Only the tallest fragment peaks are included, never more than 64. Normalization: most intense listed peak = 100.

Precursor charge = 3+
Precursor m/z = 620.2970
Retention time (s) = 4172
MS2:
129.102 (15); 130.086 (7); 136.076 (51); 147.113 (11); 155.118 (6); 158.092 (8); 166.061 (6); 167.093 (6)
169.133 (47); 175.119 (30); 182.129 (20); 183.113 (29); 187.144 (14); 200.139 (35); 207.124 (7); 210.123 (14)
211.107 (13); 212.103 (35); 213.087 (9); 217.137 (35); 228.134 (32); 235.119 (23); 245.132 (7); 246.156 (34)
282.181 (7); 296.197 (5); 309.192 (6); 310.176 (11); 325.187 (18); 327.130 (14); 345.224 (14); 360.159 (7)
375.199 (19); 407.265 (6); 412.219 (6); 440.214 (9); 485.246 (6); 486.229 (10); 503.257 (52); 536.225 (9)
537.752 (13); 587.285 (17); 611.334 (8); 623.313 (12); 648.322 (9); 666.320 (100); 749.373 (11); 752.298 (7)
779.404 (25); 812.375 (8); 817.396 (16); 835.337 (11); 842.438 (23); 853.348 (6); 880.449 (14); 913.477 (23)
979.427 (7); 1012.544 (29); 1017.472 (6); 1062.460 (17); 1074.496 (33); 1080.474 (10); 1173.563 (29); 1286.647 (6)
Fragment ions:
* 136.076 = imm(Y)
* 158.092 = y1-NH3
* 175.119 = y1
* 200.139 = a2
* 207.124 = internal PH-CO
* 210.123 = b2-H2O
* 211.107 = b2-NH3
* 212.103 = internal NP
* 228.134 = b2
* 235.119 = internal PH
* 246.156 = y2
* 325.187 = b3
* 375.199 = y3
* 485.246 = y4-H2O
* 486.229 = y4-NH3
* 503.257 = y4
* 536.225 = internal PHWD
* 648.322 = b5
* 666.320 = y5
* 752.298 = internal PHWDSE
* 779.404 = y6
* 880.449 = y7
* 979.427 = b8
* 1062.460 = b9-H2O
* 1080.474 = b9
Top hit: LNPHWDSETLYQEAR - 99%
Mods: none
Bond coverage: 10 of 14
Organism: Dicentrarchus labrax
Probable second peptide in the scan: QVVAGTNYFIK, charge 2, m/z 620.34; its peaks: y1 147.113, y3 407.265, y7 842.438, y8 913.477, y9 1012.544

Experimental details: This one is from Dicentrarchus labrax. Peptides were generated by digestion with trypsin. Instrument of acquisition: Q Exactive.